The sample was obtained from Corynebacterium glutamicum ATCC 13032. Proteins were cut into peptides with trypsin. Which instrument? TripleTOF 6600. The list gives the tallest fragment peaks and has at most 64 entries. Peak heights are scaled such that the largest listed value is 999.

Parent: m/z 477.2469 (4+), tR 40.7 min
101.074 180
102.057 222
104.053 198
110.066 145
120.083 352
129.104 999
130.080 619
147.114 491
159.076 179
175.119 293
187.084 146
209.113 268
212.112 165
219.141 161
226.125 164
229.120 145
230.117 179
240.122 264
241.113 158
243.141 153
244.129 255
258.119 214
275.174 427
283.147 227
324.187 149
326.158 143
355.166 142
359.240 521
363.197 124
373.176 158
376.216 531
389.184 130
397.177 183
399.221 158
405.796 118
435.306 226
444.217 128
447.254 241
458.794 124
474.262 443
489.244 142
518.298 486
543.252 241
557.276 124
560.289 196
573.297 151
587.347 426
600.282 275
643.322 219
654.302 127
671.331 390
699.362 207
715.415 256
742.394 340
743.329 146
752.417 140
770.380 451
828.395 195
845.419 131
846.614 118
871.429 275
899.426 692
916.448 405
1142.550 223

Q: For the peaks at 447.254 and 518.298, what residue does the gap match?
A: The observed gap, 71.044, agrees with the residue mass of alanine (A), 71.037.

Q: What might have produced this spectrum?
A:
1. AGEREQVEKDFVAATGAK, almost certain, 99%

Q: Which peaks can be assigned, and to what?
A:
102.057	imm(E)
120.083	imm(F)
129.104	y(1)-H2O
147.114	y(1)
230.117	a(3)
244.129	int(AAT)
275.174	y(3)
373.176	int(EKD)
376.216	y(4)
397.177	b(4)-NH3
447.254	y(5)
518.298	y(6)
543.252	b(5)
560.289	y(11)-NH3 2+
770.380	b(7)
871.429	b(17)-H2O 2+
899.426	b(8)
1142.550	b(10)

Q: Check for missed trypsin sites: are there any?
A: 2 left uncut: after R4 and K9.

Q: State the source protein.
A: GMP synthase [glutamine-hydrolyzing] (guaA, Q8NSR1), residues 259 to 276.